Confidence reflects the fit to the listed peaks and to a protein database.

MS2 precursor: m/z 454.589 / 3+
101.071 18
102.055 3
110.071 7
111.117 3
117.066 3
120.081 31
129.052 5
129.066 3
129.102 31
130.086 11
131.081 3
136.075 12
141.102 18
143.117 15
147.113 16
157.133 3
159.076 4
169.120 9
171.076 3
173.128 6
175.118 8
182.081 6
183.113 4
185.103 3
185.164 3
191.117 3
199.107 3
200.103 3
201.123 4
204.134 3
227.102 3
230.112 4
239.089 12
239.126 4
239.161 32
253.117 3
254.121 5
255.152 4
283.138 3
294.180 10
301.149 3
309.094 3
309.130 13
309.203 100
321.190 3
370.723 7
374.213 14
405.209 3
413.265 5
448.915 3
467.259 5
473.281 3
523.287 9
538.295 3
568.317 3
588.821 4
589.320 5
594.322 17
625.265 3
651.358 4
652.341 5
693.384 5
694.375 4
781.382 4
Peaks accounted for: 147.113 -> y1 +K; 294.180 -> y2 +F; 523.287 -> y4 +TQ; 594.322 -> y5 +A; 693.384 -> y6 +V; 588.821 -> y10 2+; 568.317 -> b4; 129.102 -> y1-H2O; 130.086 -> y1-NH3; 405.209 -> y3-NH3; 651.358 -> b5-H2O; 652.341 -> b5-NH3; 448.915 -> p-NH3 3+; 283.138 -> internal-ATQ-H2O; 301.149 -> internal-ATQ; 101.071 -> immonium Q; 102.055 -> immonium E; 120.081 -> immonium F; 589.320 -> y10 2+ isotope
Leading candidate: [Carbamidomethyl]-KRPETVATQFK
Estimated confidence: likely

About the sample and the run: Digestion of the proteins employed trypsin. Fragmentation was carried out by HCD.